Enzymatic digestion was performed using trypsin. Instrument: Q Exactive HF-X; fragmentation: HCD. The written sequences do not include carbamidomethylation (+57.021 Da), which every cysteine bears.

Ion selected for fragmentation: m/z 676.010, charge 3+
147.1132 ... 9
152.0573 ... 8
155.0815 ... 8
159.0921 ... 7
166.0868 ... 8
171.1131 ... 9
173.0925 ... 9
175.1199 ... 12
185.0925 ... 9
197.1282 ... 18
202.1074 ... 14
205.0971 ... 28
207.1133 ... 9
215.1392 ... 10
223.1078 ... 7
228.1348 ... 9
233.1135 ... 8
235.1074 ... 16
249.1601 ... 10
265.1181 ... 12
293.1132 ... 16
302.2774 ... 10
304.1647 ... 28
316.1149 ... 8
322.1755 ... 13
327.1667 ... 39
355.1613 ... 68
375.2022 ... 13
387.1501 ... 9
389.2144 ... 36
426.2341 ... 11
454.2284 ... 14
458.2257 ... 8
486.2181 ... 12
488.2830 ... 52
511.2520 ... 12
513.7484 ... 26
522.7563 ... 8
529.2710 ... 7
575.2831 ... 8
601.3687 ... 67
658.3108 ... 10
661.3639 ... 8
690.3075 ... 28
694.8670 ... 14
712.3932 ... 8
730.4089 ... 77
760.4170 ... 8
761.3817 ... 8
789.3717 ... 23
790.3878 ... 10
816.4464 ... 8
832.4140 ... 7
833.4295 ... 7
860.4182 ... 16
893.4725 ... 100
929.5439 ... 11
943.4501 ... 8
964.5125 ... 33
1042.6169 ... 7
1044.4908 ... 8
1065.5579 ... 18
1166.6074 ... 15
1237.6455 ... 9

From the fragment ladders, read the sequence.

For precursor m/z 676.010 and charge 3+: neutral mass 2025.008 Da.

Stepping through the y ions from the C-terminus, beginning from water plus a proton (19.018):
y2 233.1135: +214.0957 = a mass that would fit D + V
y3 389.2144: +156.1009 = R
y4 488.2830: +99.0686 = V
y5 601.3687: +113.0857 = L/I
y6 730.4089: +129.0402 = E
y7 893.4725: +163.0636 = Y
y8 964.5125: +71.0400 = A
y9 1065.5579: +101.0454 = T
y10 1166.6074: +101.0495 = T
y11 1237.6455: +71.0381 = A
Taking the last y ion from MH+ leaves 788.37 = an open gap

b series, reading in from the N-terminus, initial value a proton (1.007):
b2 205.0971: +204.0898 = a mass that would fit F + G
b3 304.1647: +99.0676 = V
b4 375.2022: +71.0375 = A
b6 575.2831: +200.0809 = a mass that would fit A + E
b7 690.3075: +115.0244 = D
b8 789.3717: +99.0642 = V
b9 860.4182: +71.0465 = A

Together the steps give [204.0898 Da]VA[200.0809 Da]DVATTAYELVR[214.0957 Da], with each open stretch written as its mass. L stands for leucine or isoleucine, which have the same mass.

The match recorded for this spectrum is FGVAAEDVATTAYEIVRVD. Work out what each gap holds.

FG accounts for the 204.0898 gap (calc. 204.090).
AE accounts for the 200.0809 gap (calc. 200.080).
VD accounts for the 214.0957 gap (calc. 214.095).
The peptide's calculated mass is 2025.005 Da.

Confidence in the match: very high, 99%
Identified fragments:
893.4725	y7
730.4089	y6
601.3687	y5
488.2830	y4
389.2144	y3
964.5125	y8
304.1647	b3
205.0971	b2
690.3075	b7
789.3717	b8
1065.5579	y9
860.4182	b9
235.1074	internal AY
293.1132	internal YE
1166.6074	y10
375.2022	b4
265.1181	internal YE-CO
228.1348	internal GVA
1237.6455	y11
173.0925	internal AT
171.1131	internal VA
387.1501	internal AAED
207.1133	internal AY-CO
712.3932	y6-H2O
943.4501	b10-H2O
155.0815	internal AT-H2O
316.1149	internal AED
233.1135	y2
1044.4908	b11-H2O
575.2831	b6
761.3817	a8